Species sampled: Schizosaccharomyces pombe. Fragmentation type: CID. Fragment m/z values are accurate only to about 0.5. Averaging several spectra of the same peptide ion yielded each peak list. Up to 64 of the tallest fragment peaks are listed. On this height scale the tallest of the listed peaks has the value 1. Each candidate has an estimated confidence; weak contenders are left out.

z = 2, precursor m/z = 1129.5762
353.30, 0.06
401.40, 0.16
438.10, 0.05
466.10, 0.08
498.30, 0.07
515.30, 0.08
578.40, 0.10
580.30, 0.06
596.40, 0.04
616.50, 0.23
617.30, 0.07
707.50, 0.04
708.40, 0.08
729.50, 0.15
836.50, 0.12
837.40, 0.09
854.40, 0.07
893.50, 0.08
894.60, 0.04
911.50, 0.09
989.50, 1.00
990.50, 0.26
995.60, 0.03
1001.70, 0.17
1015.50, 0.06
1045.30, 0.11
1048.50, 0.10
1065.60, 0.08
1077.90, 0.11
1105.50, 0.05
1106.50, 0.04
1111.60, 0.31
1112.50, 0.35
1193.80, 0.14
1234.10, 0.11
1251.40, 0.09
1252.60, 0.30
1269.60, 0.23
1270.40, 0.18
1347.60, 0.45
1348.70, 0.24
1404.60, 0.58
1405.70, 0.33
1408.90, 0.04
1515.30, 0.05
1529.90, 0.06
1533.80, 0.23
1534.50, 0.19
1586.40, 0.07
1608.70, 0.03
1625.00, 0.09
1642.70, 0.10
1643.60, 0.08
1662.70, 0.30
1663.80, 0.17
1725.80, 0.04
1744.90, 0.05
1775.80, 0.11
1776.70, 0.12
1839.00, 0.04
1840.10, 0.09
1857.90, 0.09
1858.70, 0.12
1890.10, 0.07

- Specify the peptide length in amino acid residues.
  Its length is 20 residues.

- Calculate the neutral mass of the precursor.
  2257.138 Da, from (m/z − 1.00728) × 2.

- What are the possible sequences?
  - QQLLIEEGPGGFPYITNPER (confidence 0.99)

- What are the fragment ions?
  y8 at 989.50, y13 at 1404.60, y12 at 1347.60, y13+i at 1405.70, y15 at 1662.70, b12-NH3 at 1252.60, b12 at 1269.60, y5 at 616.50, y14 at 1533.80, b12+i at 1270.40, y15+i at 1663.80, y18^2 at 1001.70, y3 at 401.40, y6 at 729.50, y10 at 1193.80, b7-H2O at 836.50, y16+i at 1776.70, y16 at 1775.80, b10-NH3 at 1048.50, b15 at 1642.70, b5-H2O at 578.40, b17-H2O at 1840.10, b15-H2O at 1625.00, b17 at 1857.90, b8 at 911.50, b4-NH3 at 466.10, y4 at 515.30, b10 at 1065.60, b6-NH3 at 708.40, b8-H2O at 893.50, b15+i at 1643.60, y4-NH3 at 498.30, b7 at 854.40, b3-NH3 at 353.30, b14 at 1529.90, b11-NH3 at 1105.50, b16-H2O at 1725.80, b11-NH3+i at 1106.50, b5 at 596.40, b6-H2O at 707.50

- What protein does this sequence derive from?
  Uncharacterized transporter C36.03c (SPBC36.03c, O59700), residues 56 to 75.

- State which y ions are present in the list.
  y3, y4, y5, y6, y8, y10, y12, y13, y14, y15, y16 and y18.